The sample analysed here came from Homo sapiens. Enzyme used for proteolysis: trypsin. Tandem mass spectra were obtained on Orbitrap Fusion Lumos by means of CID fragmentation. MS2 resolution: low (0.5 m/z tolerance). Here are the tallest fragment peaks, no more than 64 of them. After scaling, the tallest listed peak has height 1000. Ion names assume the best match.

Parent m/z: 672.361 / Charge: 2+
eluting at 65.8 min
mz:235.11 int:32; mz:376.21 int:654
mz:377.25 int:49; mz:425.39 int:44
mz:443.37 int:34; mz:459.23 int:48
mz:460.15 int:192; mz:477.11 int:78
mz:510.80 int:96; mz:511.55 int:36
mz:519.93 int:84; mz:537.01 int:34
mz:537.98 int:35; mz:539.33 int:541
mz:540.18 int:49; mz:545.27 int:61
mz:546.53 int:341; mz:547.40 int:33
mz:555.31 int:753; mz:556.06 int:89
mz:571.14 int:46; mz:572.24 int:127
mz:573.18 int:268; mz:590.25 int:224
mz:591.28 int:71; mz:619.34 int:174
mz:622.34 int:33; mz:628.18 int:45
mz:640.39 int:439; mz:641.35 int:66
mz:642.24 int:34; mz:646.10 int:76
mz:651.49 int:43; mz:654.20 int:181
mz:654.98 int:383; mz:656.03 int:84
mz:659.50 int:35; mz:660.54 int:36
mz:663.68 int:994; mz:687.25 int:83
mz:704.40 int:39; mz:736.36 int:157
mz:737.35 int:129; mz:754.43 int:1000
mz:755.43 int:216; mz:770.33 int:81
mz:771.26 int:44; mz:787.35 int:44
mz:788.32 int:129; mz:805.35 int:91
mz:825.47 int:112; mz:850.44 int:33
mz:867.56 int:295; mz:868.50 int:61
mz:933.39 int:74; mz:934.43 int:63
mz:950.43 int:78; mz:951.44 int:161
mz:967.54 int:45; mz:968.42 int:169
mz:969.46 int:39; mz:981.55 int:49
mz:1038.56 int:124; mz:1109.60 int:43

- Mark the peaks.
  * 376.21 = y1
* 539.33 = y2
* 640.39 = y3
* 754.43 = y4
* 867.56 = y5
* 981.55 = y6
* 1038.56 = y7
* 519.93 = y7²⁺
* 1109.60 = y8
* 555.31 = y8²⁺
* 235.11 = b2
* 477.11 = b5
* 590.25 = b6
* 704.40 = b7
* 805.35 = b8
* 968.42 = b9
* 622.34 = y3-H2O
* 736.36 = y4-H2O
* 850.44 = y5-NH3
* 510.80 = y7-H2O²⁺
* 546.53 = y8-H2O²⁺
* 459.23 = b5-H2O
* 460.15 = b5-NH3
* 572.24 = b6-H2O
* 573.18 = b6-NH3
* 687.25 = b7-NH3
* 787.35 = b8-H2O
* 788.32 = b8-NH3
* 950.43 = b9-H2O
* 951.44 = b9-NH3
* 663.68 = precursor-H2O²⁺
* 377.25 = y1 isotope
* 540.18 = y2 isotope
* 591.28 = b6 isotope
* 641.35 = y3 isotope
* 755.43 = y4 isotope
* 868.50 = y5 isotope
* 969.46 = b9 isotope

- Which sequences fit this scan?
  SFAGNLNTYK(tmt)
Reliability: very high

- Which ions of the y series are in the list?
  y1, y2, y3, y4, y5, y6, y7 and y8.

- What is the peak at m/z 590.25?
  Identity of m/z 590.25: b6 - the first 6 residues (SFAGNL), charge 1+.

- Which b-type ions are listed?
  b2, b5, b6, b7, b8 and b9.

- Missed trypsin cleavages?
  There are none.